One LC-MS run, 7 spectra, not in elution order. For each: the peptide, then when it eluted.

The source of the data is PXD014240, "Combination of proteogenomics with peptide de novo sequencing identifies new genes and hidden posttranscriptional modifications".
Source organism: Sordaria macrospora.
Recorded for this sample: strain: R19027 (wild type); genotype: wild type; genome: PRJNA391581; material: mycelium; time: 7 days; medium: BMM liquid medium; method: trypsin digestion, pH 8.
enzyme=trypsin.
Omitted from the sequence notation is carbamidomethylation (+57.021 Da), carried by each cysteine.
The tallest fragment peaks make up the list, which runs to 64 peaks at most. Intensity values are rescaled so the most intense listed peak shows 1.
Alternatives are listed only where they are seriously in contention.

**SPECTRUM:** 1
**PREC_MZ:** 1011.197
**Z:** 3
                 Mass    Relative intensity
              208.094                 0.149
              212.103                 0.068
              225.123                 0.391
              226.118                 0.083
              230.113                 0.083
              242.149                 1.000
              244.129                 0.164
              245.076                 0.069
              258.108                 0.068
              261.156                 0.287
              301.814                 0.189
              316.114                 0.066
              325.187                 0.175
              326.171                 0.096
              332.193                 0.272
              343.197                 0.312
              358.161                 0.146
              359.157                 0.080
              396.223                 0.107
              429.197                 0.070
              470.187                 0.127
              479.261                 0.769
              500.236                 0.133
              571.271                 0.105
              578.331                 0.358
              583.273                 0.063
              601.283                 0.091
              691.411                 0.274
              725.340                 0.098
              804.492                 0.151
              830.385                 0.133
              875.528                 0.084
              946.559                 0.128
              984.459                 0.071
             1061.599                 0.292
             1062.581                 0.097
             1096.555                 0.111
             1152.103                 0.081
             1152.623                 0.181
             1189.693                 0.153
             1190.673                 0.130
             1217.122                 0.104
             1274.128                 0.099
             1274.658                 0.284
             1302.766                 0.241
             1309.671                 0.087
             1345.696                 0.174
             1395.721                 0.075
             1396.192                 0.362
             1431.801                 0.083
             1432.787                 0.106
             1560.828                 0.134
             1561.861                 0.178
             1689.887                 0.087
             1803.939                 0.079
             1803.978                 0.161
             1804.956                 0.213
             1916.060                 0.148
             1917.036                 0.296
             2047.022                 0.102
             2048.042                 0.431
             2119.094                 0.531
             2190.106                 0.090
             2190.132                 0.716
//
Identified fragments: 261.156 y2, 332.193 y3, 479.261 y4, 578.331 y5, 691.411 y6, 804.492 y7, 875.528 y8, 946.559 y9, 1061.599 y10, 1189.693 y11, 1302.766 y12, 1431.801 y13, 1689.887 y15, 1803.939 y16, 1917.036 y17, 2048.042 y18, 2119.094 y19, 2190.132 y20, 1152.103 y21 2+, 1309.671 y24 2+, 1395.721 y26 2+, 242.149 b2, 343.197 b3, 244.129 y2-NH3, 225.123 b2-NH3, 325.187 b3-H2O, 326.171 b3-NH3, 396.223 b4-H2O, 583.273 b6-NH3, 212.103 QT-H2O internal, 230.113 QT internal, 245.076 DE internal, 258.108 AAD internal, 316.114 ADE internal, 358.161 DEL internal, 359.157 TAAD internal, 429.197 ADEL internal
Putative IDs:
#1 LQTAADELAAMLNEEELKDAALLVFANK 99%
tR = 112.4 min

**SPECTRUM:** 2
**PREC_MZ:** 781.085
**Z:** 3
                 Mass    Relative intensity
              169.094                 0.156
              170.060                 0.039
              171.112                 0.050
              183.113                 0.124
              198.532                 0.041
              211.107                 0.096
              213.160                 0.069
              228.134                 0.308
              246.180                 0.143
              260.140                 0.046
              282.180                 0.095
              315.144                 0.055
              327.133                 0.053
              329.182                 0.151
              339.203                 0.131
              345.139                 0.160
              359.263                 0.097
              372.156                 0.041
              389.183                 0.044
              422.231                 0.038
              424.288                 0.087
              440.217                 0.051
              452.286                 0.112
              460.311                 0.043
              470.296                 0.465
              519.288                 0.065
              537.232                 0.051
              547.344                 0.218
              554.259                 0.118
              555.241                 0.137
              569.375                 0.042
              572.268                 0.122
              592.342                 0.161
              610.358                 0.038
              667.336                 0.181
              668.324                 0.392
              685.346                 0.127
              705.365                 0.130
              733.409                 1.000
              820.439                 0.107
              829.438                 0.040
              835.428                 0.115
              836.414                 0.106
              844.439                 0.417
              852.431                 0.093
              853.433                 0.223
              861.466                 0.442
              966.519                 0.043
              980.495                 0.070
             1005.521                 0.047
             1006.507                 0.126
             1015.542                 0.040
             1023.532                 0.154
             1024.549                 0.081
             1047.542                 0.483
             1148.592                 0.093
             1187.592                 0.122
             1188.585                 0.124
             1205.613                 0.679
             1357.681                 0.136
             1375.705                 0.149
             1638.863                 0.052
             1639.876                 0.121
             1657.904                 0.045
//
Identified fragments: 246.180 y2, 359.263 y3, 460.311 y4, 547.344 y5, 733.409 y7, 861.466 y8, 1047.542 y9, 1148.592 y10, 1205.613 y11, 1375.705 y13, 228.134 b2, 329.182 b3, 572.268 b6, 685.346 b7, 853.433 b9, 966.519 b10, 1023.532 b11, 844.439 y8-NH3, 422.231 y8-H2O 2+, 1187.592 y11-H2O, 1188.585 y11-NH3, 1638.863 y16-H2O, 1639.876 y16-NH3, 820.439 y16-NH3 2+, 211.107 b2-NH3, 440.217 b5-NH3, 554.259 b6-H2O, 555.241 b6-NH3, 667.336 b7-H2O, 668.324 b7-NH3, 835.428 b9-H2O, 836.414 b9-NH3, 1005.521 b11-H2O, 1006.507 b11-NH3, 171.112 LG internal, 213.160 LV internal, 282.180 IPA internal, 315.144 WQ internal, 339.203 PALG internal, 345.139 TGAD internal, 452.286 PALGL internal
Putative IDs:
#1 LNTGADIPALGLGTWQGESTLVK 99%
tR = 83.8 min

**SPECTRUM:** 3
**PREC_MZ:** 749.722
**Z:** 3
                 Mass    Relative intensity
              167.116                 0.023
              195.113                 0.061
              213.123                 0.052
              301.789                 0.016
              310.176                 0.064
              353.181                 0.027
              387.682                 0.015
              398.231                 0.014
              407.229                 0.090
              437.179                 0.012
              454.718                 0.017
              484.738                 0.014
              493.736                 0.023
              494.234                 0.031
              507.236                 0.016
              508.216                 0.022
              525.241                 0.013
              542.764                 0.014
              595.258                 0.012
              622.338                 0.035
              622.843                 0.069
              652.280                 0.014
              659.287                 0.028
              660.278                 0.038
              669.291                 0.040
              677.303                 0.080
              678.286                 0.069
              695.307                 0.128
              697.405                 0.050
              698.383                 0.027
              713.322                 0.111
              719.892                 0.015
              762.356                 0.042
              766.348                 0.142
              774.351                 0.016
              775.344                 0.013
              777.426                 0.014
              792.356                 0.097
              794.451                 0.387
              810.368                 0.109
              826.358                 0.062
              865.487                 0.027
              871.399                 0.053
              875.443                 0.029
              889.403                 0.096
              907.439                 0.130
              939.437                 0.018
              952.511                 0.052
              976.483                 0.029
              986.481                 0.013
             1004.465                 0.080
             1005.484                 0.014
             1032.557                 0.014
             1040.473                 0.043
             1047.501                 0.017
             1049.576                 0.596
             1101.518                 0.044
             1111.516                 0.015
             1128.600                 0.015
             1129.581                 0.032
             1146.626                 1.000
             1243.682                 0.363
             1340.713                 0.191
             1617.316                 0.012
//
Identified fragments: 697.405 y7, 794.451 y8, 865.487 y9, 952.511 y10, 1049.576 y11, 1146.626 y12, 1243.682 y13, 622.338 y13 2+, 1340.713 y14, 525.241 b5, 713.322 b7, 810.368 b8, 907.439 b9, 1004.465 b10, 1101.518 b11, 777.426 y8-NH3, 1032.557 y11-NH3, 1128.600 y12-H2O, 1129.581 y12-NH3, 437.179 b4-NH3, 507.236 b5-H2O, 508.216 b5-NH3, 595.258 b6-NH3, 695.307 b7-H2O, 792.356 b8-H2O, 889.403 b9-H2O, 986.481 b10-H2O, 493.736 b10-H2O 2+, 494.234 b10-NH3 2+, 542.764 b11-NH3 2+, 976.483 a10, 167.116 PP-CO internal, 195.113 PP internal, 353.181 PPSA internal
Putative IDs:
#1 QSTHASTPPPPPPSAPPSGPALR 99%
tR = 33.6 min

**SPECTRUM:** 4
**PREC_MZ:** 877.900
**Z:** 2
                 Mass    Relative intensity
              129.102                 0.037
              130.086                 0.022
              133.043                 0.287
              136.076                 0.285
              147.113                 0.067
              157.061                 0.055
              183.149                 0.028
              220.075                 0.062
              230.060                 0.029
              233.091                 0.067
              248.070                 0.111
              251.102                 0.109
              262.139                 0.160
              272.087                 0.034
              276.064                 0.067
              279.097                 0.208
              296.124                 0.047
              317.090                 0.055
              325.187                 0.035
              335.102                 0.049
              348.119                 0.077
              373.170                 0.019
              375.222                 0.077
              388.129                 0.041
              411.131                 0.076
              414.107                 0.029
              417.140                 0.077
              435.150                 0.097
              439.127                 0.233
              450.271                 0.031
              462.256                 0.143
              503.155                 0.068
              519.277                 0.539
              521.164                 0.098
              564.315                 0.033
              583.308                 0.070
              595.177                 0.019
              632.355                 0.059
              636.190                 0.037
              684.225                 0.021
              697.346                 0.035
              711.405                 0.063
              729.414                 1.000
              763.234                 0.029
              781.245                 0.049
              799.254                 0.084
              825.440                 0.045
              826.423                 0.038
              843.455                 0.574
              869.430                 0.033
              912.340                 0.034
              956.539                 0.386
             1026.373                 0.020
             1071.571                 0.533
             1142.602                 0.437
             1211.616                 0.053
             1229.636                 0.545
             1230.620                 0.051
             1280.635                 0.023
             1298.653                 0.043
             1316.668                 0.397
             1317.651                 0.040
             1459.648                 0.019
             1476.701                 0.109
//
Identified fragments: 147.113 y1, 262.139 y2, 375.222 y3, 462.256 y4, 519.277 y5, 632.355 y6, 729.414 y7, 843.455 y8, 956.539 y9, 1071.571 y10, 1142.602 y11, 1229.636 y12, 1316.668 y13, 1476.701 y14, 279.097 b2, 439.127 b3, 684.225 b6, 799.254 b7, 912.340 b8, 1026.373 b9, 129.102 y1-H2O, 130.086 y1-NH3, 711.405 y7-H2O, 825.440 y8-H2O, 826.423 y8-NH3, 1211.616 y12-H2O, 1298.653 y13-H2O, 595.177 b5-H2O, 781.245 b7-H2O, 251.102 a2, 411.131 a3, 220.075 CS-CO internal, 230.060 CS-H2O internal, 248.070 CS internal, 276.064 DC internal, 317.090 CSS-H2O internal, 325.187 INP internal, 335.102 CSS internal, 373.170 GSID internal, 583.308 PIGSID internal, 133.043 immonium C(cam), 136.076 immonium Y
Putative IDs:
#1 YDCSSADINPIGSIDK 99%
tR = 51.7 min

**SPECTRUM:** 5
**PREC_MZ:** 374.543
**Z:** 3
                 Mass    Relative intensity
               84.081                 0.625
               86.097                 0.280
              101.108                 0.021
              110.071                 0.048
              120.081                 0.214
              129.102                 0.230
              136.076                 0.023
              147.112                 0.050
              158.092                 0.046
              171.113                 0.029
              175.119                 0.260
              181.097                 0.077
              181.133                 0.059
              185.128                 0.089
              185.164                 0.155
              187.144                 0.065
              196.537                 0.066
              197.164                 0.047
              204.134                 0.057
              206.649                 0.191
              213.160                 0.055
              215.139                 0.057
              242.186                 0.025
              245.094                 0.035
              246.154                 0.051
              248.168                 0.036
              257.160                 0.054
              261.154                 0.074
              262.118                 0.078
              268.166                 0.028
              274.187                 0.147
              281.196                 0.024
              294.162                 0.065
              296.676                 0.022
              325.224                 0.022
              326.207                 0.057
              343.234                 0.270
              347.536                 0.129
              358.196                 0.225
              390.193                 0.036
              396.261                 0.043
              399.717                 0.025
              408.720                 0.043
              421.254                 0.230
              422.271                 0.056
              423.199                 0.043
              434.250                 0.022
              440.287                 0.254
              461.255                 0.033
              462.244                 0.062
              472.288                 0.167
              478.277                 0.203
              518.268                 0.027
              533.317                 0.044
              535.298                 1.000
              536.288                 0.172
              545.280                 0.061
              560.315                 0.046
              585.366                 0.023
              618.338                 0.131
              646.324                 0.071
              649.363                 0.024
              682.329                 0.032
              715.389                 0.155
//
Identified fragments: 175.119 y1, 274.187 y2, 421.254 y3, 478.277 y4, 535.298 y5, 682.329 y6, 390.193 y7 2+, 242.186 b2, 343.234 b3, 440.287 b4, 294.162 b5 2+, 158.092 y1-NH3, 257.160 y2-NH3, 518.268 y5-NH3, 618.338 y6-CH4SO, 715.389 y7-CH4SO, 358.196 y7-CH4SO 2+, 325.224 b3-H2O, 326.207 b3-NH3, 422.271 b4-H2O, 101.108 a1, 187.144 IT-CO internal, 215.139 IT internal, 245.094 PM[Oxidation] internal, 262.118 GGF internal, 84.081 immonium K-NH3, 86.097 immonium L/I, 120.081 immonium F
Putative IDs:
#1 KITPM[Oxidation]GGFVR 99%
tR = 16.2 min

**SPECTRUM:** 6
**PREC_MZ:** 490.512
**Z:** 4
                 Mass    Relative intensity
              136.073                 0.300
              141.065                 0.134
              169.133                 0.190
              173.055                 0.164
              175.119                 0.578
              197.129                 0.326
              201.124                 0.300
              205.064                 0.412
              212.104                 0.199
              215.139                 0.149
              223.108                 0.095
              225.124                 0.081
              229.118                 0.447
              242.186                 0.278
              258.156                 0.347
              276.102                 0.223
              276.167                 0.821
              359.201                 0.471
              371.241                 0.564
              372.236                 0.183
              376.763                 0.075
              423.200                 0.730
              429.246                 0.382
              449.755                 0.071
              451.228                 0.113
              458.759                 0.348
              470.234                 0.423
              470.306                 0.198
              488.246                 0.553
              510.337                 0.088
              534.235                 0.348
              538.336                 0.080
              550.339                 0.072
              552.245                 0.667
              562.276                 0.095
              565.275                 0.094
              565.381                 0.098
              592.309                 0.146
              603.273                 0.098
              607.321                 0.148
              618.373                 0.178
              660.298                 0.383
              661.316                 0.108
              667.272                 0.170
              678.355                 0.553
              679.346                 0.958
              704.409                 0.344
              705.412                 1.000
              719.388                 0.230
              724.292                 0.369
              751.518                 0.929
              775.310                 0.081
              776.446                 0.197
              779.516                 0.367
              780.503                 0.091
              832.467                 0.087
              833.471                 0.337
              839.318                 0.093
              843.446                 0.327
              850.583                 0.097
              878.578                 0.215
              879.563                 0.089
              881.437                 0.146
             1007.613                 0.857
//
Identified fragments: 175.119 y1, 276.167 y2, 423.200 y3, 212.104 y3 2+, 552.245 y4, 667.272 y5, 724.292 y6, 839.318 y7, 242.186 b2, 779.516 b7, 878.578 b8, 1007.613 b9, 618.373 b11 2+, 258.156 y2-H2O, 359.201 y3-CH4SO, 488.246 y4-CH4SO, 534.235 y4-H2O, 603.273 y5-CH4SO, 660.298 y6-CH4SO, 565.381 b5-H2O, 751.518 a7, 850.583 a8, 470.306 KVKN internal
Putative IDs:
#1 IKVKNPVVELDGDEM[Oxidation]TR 99%
tR = 33.4 min

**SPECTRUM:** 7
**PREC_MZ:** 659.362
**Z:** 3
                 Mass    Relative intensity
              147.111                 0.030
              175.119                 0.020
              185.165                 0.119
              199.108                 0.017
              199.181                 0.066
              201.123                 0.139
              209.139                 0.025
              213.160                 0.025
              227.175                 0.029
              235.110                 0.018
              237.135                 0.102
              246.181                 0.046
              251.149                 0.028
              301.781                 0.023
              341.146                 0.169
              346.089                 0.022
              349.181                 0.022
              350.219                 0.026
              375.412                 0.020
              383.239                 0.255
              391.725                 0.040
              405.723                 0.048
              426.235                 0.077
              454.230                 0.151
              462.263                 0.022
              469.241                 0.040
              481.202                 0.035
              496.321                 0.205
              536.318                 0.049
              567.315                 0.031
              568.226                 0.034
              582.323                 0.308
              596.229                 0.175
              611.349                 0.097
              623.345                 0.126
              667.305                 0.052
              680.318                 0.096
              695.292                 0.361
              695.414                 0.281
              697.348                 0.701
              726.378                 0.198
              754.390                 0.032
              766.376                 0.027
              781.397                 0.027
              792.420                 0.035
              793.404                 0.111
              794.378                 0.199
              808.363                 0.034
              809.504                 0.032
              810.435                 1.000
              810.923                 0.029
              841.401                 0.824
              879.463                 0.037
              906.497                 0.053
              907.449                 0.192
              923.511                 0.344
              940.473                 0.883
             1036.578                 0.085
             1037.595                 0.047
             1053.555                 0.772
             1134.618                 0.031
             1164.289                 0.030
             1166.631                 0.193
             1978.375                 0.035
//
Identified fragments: 147.111 y1, 246.181 y2, 383.239 y3, 496.321 y4, 611.349 y5, 726.378 y6, 841.401 y7, 940.473 y8, 1053.555 y9, 1166.631 y10, 697.348 b6, 349.181 b6 2+, 810.435 b7, 405.723 b7 2+, 923.511 b8, 462.263 b8 2+, 680.318 b6-NH3, 792.420 b7-H2O, 793.404 b7-NH3, 906.497 b8-NH3, 201.123 a2, 185.165 LV-CO internal, 199.181 IL-CO internal, 209.139 HV-CO internal, 213.160 LV internal, 227.175 IL internal, 237.135 HV internal, 251.149 LH internal, 341.146 PEN internal, 346.089 DDD internal, 350.219 LHV internal, 454.230 PENI internal, 469.241 KPEN internal, 481.202 DDLH internal, 567.315 PENIL internal
Putative IDs:
#1 DIKPENILLVDDDLHVK 99%
tR = 63.9 min